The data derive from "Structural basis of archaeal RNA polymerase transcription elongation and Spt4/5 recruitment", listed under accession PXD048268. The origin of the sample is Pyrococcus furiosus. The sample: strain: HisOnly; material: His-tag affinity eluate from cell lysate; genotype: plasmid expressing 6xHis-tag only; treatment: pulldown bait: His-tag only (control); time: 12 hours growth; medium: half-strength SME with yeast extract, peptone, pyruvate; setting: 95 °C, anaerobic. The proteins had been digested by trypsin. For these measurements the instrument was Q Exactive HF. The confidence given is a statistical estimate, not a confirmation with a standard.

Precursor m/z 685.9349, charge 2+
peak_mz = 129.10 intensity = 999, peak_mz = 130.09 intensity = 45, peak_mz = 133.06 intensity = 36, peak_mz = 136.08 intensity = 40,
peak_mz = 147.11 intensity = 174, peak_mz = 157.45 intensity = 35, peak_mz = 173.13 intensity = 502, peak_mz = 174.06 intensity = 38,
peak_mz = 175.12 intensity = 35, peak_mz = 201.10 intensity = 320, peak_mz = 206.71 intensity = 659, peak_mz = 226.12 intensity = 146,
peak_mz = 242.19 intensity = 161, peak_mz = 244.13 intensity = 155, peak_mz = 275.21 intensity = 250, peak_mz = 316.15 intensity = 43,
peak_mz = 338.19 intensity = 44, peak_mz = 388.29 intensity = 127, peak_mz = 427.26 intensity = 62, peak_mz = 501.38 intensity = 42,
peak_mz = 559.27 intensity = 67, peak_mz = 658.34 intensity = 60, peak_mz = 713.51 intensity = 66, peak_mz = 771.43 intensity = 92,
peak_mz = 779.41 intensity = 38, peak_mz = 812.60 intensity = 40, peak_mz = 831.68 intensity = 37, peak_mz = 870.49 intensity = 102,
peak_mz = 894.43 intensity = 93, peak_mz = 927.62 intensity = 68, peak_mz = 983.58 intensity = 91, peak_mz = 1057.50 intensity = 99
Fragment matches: y1 (147.11) | y2 (275.21) | y3 (388.29) | y4 (501.38) | y7 (812.60) | y8 (927.62) | b3 (316.15) | b5 (559.27) | b6 (658.34) | b7 (771.43) | b8 (870.49) | b9 (983.58) | y1-H2O (129.10) | y1-NH3 (130.09) | a2 (173.13) | int(DVLV) (427.26)
Assignment: SLDKDVLVILKK
Conf.: very strong
Could also be: nothing close
Modified residues: none; Chemical formula: C63H115N15O18; Precursor mass error: +0.6 ppm; Matched intensity: 58%; Cleavages seen: 9 of 11; Source protein: Putative snRNP Sm-like protein (PF1542, Q8U0P4); Residues: 12-23; Species: Pyrococcus furiosus; Order not shown by the fragments: S1-D3